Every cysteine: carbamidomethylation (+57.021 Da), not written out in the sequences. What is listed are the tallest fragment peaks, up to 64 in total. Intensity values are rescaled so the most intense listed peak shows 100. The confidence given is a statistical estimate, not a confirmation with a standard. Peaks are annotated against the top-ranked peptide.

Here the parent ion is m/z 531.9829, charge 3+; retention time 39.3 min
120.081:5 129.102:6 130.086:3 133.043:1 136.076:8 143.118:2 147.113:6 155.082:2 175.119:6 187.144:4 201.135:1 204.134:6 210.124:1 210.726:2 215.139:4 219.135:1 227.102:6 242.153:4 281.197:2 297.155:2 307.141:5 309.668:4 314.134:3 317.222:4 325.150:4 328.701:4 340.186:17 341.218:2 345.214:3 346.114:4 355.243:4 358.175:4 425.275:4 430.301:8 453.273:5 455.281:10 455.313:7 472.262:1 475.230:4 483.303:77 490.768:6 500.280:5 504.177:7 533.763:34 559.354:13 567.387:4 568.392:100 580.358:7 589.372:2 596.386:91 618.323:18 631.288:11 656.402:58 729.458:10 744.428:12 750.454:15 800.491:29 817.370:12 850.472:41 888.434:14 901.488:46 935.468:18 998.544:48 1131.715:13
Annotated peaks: a5 568.392, b5 596.386, b4 483.303, y6 656.402, y10 998.544, y9 901.488, internal PEL 340.186, b7 750.454, y5 559.354, y4 430.301, y10-H2O(2+) 490.768, y1-H2O 129.102, internal PE 227.102, y2 204.134, y1 147.113, b2-NH3(2+) 120.081, internal PELL 453.273, b3 355.243, y3 317.222, y6(2+) 328.701, b4(2+) 242.153, internal SPE 314.134, y1-NH3 130.086, internal PG 155.082, internal VQL 341.218
Leading candidate: VRVQLPGTSPELLGK
Posterior probability: 0.99
Modifications: none | Chemical formula: C71H124N20O21 | Intensity explained: 62% | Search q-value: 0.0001 | Protein: AAA+ ATPase domain-containing protein (CHLRE_17g720050v5, A8J6C7) | Protein positions: 123-137 | Taxon: Chlamydomonas reinhardtii | Precursor neutral mass: 1592.927 Da

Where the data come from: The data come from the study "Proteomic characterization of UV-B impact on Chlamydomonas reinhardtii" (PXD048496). Derived from Chlamydomonas reinhardtii. The sample: material: cells, membrane-enriched pellet; treatment: UV-B; time: 16 h; medium: High Salt Medium. The protease here was trypsin. Instrument for these spectra: Q Exactive HF.